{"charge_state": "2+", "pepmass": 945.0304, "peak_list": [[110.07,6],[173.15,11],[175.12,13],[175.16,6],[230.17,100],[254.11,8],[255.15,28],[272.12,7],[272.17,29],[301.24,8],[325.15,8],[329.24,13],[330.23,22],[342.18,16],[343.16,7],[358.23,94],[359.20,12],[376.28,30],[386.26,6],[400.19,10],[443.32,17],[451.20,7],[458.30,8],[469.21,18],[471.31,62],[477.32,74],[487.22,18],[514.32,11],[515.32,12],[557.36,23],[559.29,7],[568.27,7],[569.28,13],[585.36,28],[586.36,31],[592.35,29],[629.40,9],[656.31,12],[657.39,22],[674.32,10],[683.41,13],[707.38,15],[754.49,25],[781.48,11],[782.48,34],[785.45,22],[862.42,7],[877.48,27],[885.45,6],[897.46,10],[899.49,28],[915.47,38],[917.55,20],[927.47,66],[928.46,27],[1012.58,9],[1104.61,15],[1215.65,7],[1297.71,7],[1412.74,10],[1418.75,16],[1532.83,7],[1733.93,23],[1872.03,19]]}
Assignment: (tmt)-QIWQNLGLDDTK(tmt) (prob. 0.99)
PTMs: a TMT 6/10/11-plex tag on the N-terminus and a TMT 6/10/11-plex tag on K12
Monoisotopic mass: 1888.0460 Da
Matched intensity: 47%
Bonds covered: 10 of 11
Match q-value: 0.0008
Protein: Alanine--tRNA ligase, cytoplasmic (AARS1, P49588)
Measured neutral mass: 1888.046 Da
Assigned peaks:
ion	m/z
cleaved tag	230.17
b1	358.23
y2	477.32
b2	471.31
y1	376.28
y3	592.35
b5	899.49
y6	877.48
b4	785.45
b3	657.39
a1	330.23
a2	443.32
y10	1418.75
y8	1104.61
y4	707.38
b10	1412.74
b6	1012.58
a3	629.40
y9-NH3	1215.65
b9	1297.71

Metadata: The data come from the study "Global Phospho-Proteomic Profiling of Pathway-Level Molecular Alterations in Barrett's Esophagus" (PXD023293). Source species: Homo sapiens. Recorded for this sample: material: esophageal biopsy; multiplexed: Barrett's esophagus, paired adjacent normal and non-Barrett's control biopsies. Proteolytic enzyme: trypsin. The mass spectrometer used for acquisition was Q Exactive HF-X. The software merged each recognised isotope cluster into one peak at charge 1.